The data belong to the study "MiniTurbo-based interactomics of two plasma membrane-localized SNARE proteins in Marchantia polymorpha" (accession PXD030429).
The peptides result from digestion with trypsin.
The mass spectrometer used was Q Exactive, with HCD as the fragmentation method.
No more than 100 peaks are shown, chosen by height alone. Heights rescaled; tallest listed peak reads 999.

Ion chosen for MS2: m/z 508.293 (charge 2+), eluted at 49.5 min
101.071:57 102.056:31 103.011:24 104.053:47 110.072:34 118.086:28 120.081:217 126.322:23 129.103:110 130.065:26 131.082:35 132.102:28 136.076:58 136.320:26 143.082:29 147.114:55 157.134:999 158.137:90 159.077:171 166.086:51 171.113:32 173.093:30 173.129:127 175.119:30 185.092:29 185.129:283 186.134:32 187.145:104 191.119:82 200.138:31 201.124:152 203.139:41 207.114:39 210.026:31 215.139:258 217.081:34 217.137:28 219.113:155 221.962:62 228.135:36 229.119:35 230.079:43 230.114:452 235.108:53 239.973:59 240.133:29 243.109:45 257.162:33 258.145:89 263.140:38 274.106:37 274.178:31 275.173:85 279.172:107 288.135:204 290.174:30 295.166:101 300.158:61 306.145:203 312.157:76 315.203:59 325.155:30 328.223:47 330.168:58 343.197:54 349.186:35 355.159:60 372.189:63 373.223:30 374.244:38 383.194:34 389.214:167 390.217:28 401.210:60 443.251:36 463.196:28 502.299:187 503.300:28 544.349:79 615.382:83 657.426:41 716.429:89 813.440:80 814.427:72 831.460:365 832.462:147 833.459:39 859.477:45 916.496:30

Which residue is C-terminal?
Lysine, written K.

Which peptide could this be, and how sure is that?
#1 AIDTILNQK (99%)

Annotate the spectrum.
147.114  y1
275.173  y2
389.214  y3
502.299  y4
615.382  y5
716.429  y6
831.460  y7
185.129  b2
300.158  b3
401.210  b4
129.103  y1-H2O
257.162  y2-H2O
258.145  y2-NH3
372.189  y3-NH3
813.440  y7-H2O
814.427  y7-NH3
383.194  b4-H2O
157.134  a2
312.157  IDT-H2O internal
328.223  TIL internal
330.168  IDT internal
443.251  IDTI internal
101.071  imm Q
158.137  a2 13C
186.134  b2 13C
390.217  y3 13C
503.300  y4 13C
832.462  y7 13C
833.459  y7 13C2